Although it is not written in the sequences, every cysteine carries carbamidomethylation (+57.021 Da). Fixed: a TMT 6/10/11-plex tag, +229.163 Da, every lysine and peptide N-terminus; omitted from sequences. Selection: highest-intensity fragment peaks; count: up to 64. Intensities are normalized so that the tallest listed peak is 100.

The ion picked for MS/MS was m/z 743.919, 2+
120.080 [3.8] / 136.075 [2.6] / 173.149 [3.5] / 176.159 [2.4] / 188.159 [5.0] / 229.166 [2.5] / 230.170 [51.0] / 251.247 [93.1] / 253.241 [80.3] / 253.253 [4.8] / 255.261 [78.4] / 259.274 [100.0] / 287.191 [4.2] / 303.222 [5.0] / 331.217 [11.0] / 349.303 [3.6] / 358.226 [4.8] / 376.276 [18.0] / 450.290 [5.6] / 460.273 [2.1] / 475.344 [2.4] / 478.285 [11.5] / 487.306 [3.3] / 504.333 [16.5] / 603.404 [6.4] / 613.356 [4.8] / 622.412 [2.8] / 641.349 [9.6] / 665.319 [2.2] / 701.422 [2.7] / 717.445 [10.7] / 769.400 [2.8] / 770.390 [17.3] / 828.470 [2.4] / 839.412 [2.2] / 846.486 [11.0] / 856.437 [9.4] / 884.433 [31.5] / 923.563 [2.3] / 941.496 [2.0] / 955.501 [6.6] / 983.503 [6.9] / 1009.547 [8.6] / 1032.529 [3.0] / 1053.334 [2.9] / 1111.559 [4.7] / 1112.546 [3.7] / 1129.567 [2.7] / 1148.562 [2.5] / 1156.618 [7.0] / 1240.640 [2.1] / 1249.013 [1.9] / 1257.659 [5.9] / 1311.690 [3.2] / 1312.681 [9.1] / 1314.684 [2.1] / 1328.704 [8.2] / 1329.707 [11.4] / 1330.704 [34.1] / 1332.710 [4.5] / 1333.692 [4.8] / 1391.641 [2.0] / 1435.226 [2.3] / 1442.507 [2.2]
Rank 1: TFYENVQK (0.99)
PTMs: only the fixed ones | Chemical formula: C63[13C]8H109N13[15N]2O19 | Theoretical neutral mass: 1485.8233 Da
Peak labels:
m/z 120.080: imm. F
m/z 136.075: imm. Y
m/z 230.170: cleaved tag
m/z 303.222: a1
m/z 331.217: b1
m/z 376.276: y1
m/z 450.290: a2
m/z 460.273: b2-H2O
m/z 478.285: b2
m/z 487.306: y2-NH3
m/z 504.333: y2
m/z 603.404: y3
m/z 613.356: a3
m/z 641.349: b3
m/z 717.445: y4
m/z 770.390: b4
m/z 828.470: y5-H2O
m/z 846.486: y5
m/z 856.437: a5
m/z 884.433: b5
m/z 955.501: a6
m/z 983.503: b6
m/z 1009.547: y6
m/z 1111.559: b7
m/z 1156.618: y7

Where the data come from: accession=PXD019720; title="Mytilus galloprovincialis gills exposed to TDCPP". The sample derives from Mytilus galloprovincialis. Experimental condition: run type: fraction series; material: gills; mixed conditions: control, solvent control (acetone) and TDCPP 10 µg/L at 7 and 28 days; extract: high pH reversed-phase peptide fraction; fraction: fraction 5. The proteins had been digested by trypsin. For these measurements the instrument was LTQ Orbitrap Elite.